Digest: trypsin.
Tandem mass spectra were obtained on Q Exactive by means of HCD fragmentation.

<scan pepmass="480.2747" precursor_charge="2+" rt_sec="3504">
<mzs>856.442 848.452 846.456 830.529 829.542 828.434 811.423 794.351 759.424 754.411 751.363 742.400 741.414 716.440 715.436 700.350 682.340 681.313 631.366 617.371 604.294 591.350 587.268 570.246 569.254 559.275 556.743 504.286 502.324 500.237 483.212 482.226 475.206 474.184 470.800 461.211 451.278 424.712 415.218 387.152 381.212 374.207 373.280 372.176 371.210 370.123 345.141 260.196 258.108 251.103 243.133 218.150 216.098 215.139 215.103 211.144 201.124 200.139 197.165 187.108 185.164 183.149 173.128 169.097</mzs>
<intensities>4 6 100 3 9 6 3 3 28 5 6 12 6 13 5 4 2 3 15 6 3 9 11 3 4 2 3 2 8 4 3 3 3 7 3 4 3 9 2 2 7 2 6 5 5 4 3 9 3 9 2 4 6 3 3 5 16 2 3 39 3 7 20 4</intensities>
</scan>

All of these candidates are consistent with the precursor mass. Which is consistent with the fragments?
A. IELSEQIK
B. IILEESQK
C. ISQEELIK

C = ISQEELIK.

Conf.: 0.99
Peak assignments: 846.46 is y7 | 759.42 is y6 | 173.13 is a2 | 201.12 is b2 | 631.37 is y5 | 742.40 is y6-NH3 | 587.27 is b5 | 260.20 is y2 | 502.32 is y4 | 474.18 is internal SQEE | 373.28 is y3 | 741.41 is y6-H2O | 216.10 is internal SQ | 371.21 is y6-H2O++ | 372.18 is internal EEL | 500.24 is internal QEEL | 700.35 is b6 | 569.25 is b5-H2O | 570.25 is b5-NH3 | 215.14 is internal EL-CO | 345.14 is internal SQE | 258.11 is internal QE | 243.13 is internal EL | 387.15 is internal QEE | 559.28 is a5 | 415.22 is y7-NH3++ | 682.34 is b6-H2O